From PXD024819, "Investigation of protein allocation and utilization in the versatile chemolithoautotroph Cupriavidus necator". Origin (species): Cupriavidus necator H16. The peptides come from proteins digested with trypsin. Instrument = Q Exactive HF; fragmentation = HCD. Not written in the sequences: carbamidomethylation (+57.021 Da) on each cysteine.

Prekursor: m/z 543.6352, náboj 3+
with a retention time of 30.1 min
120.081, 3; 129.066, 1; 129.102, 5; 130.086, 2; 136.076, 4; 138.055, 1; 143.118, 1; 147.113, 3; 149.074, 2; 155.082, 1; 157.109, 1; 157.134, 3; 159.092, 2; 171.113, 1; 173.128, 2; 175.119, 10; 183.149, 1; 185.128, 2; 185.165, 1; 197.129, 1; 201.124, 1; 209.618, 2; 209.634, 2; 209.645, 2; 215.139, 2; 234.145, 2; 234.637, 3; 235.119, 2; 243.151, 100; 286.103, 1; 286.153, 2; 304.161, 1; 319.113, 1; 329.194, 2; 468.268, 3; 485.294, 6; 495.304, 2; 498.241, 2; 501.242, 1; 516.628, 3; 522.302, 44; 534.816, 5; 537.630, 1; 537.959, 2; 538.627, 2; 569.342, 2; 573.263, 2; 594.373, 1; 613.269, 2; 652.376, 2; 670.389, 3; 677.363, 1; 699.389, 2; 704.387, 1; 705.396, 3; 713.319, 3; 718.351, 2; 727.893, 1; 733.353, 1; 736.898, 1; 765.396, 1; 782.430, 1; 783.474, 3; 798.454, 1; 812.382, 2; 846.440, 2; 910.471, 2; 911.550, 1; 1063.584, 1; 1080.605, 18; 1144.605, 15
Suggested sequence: REVALTLM[+15.9949]VDPGRR
Certainty: 99%
Modifications: oxidation on M8
Theoretical neutral mass: 1627.8828 Da
Intensity explained: 73%
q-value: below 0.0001
Species: Cupriavidus necator
Neutral mass: 1627.884 Da
Stretches of unproven order: V3-L5, V9-D10, P11-R13
Explained peaks:
  175.119 y1
  485.294 y4
  243.151 y4(2+)
  699.389 y6
  736.898 y13(2+)
  286.153 b2
  569.342 b5
  670.389 b6
  783.474 b7
  1144.605 b10
  727.893 b13(2+)
  157.109 y1-H2O
  468.268 y4-NH3
  234.637 y4-NH3(2+)
  782.430 y7-CH4SO
  652.376 b6-H2O
  1080.605 b10-CH4SO
  522.302 precursor-CH4SO(3+)
  537.630 precursor-H2O(3+)
  537.959 precursor-NH3(3+)
  143.118 VA-CO internal
  155.082 PG internal
  157.134 AL-CO internal
  171.113 VA internal
  185.128 AL internal
  197.129 LT-H2O internal
  215.139 LT internal